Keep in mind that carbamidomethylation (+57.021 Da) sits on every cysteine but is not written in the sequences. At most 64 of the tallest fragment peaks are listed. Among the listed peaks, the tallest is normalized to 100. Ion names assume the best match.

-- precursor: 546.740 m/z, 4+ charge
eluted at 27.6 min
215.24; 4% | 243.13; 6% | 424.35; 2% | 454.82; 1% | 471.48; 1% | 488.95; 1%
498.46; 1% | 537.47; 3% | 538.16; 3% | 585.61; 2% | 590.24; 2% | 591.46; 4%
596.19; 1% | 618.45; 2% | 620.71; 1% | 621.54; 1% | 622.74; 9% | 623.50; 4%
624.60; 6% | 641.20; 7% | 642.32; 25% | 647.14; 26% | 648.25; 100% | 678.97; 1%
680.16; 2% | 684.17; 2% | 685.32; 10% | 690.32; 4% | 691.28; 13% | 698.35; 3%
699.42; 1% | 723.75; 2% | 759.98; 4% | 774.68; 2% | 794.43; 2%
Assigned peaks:
622.74: y11^2
774.68: y14^2
591.46: y16^3
624.60: y17^3
648.25: y18^3
691.28: y19^3
243.13: b2
215.24: a2
642.32: y18-H2O^3 or y18-NH3^3
Candidate: LEAVSHTSDMHCGYGDSPSK(+6)
Match probability: 99%
Other candidates: none in contention
Mods: a heavy SILAC label on K20 | Matched intensity: 65% | Cleavages seen: 6 of 19 | From protein: Adenylyl cyclase-associated protein 1 (Cap1, P40124) | Protein positions: 18-37 | Neutral mass: 2182.931 Da | Order taken from the database: S5-H6, T7-D9, M10-K20

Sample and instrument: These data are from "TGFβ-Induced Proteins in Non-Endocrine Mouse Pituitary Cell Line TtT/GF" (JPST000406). Species of origin: Mus musculus. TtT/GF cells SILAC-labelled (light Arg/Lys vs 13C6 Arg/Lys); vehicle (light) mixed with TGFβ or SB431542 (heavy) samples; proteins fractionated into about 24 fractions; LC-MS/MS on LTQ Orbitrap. Conditions of this sample: strain: TtT/GF; material: cultured cells; silac mix: vehicle (light) and SB431542 TGFβ receptor I inhibitor (heavy); fraction: fraction 9. The peptides result from digestion with trypsin. Run on LTQ Orbitrap. Fragment masses are of low resolution, good to about 0.5 m/z.